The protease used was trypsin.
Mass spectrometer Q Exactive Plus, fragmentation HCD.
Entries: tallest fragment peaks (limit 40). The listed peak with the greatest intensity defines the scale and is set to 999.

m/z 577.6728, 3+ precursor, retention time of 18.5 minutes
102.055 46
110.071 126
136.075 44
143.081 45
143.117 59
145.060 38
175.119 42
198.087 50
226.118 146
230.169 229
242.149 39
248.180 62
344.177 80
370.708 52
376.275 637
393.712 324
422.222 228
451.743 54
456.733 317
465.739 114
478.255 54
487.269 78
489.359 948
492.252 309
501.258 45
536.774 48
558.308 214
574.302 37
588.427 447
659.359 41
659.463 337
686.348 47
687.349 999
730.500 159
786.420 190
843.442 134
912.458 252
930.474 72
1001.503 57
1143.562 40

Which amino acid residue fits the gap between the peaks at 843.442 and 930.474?
The match is serine (S): gap 87.032, residue mass 87.032.

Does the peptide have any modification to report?
Yes, the peptide carries a TMT 6/10/11-plex tag on the N-terminus and a TMT 6/10/11-plex tag on K14.

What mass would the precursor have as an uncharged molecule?
Mass (neutral) 1729.997 Da, computed as (m/z − 1.00728) × 3.

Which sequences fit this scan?
(tmt)-EAGAEVGSAAAVIK(tmt)
Confidence in the match: firm

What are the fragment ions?
y1 at 376.275, y2 at 489.359, y3 at 588.427, y4 at 659.463, y5 at 730.500, b3 at 487.269, b4 at 558.308, b5 at 687.349, b6 at 786.420, b7 at 843.442, b8 at 930.474, b9 at 1001.503, b8-H2O at 912.458, a5 at 659.359, internal-AA at 143.081, internal-GS at 145.060, internal-AAV at 242.149, imm(E) at 102.055, cleaved tag at 230.169

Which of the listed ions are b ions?
b3, b4, b5, b6, b7, b8 and b9.